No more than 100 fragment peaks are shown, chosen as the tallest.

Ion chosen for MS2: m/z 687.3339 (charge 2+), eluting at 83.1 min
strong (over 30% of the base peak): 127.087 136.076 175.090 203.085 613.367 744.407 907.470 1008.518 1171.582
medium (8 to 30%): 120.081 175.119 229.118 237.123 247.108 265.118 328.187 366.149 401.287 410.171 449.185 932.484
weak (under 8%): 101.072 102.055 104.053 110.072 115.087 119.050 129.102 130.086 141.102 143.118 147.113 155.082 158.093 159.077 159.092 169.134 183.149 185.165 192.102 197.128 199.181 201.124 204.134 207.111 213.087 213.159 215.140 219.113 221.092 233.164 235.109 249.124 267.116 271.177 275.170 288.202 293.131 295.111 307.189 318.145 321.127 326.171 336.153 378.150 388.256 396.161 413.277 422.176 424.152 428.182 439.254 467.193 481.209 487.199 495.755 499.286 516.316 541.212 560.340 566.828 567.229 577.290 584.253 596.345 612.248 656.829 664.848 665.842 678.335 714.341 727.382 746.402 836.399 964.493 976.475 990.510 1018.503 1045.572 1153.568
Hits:
- AMYTYMPDIIR (99%)
Mods: none
Molecular formula: C62H96N14O17S2
Calculated monoisotopic mass: 1372.6519 Da
Error: +1.0 ppm
Explained intensity: 75%
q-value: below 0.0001
Neutral mass: 1372.653 Da
Order not shown by the fragments: A1-M2
Assignments:
imm Y 136.076
y_5 613.367
y_7 907.470
y_8 1008.518
y_6 744.407
a_2 175.090
b_2 203.085
y_9 1171.582
int YT 265.118
y_1 175.119
y_3 401.287
int YT-CO 237.123
b_4-H2O 449.185
int YTY-H2O 410.171
int DI 229.118
b_3 366.149
int YT-H2O 247.108
int MY-CO 267.116
b_4 467.193
imm M 104.053
y_9-H2O 2+ 577.290
y_9-H2O 1153.568
int MYT-H2O 378.150
int PDI 326.171
y_5-NH3 596.345
y_2 288.202
int YTY 428.182
int MY 295.111
int MYT 396.161
y_4 516.316
int DI-CO 201.124
b_5-H2O 612.248
int PD 213.087
y_5 2+ 307.189
precursor-H2O 2+ 678.335
y_1-NH3 158.093
y_6-NH3 727.382
y_4-NH3 499.286
y_8-H2O 2+ 495.755
y_8-H2O 990.510
y_2-NH3 271.177
int PDII 439.254

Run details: Source species: Methylocystis hydrogenophila. Recorded for this sample: strain: SC2; material: cells. Protein cleavage by trypsin. The experiment used Q Exactive as its mass spectrometer.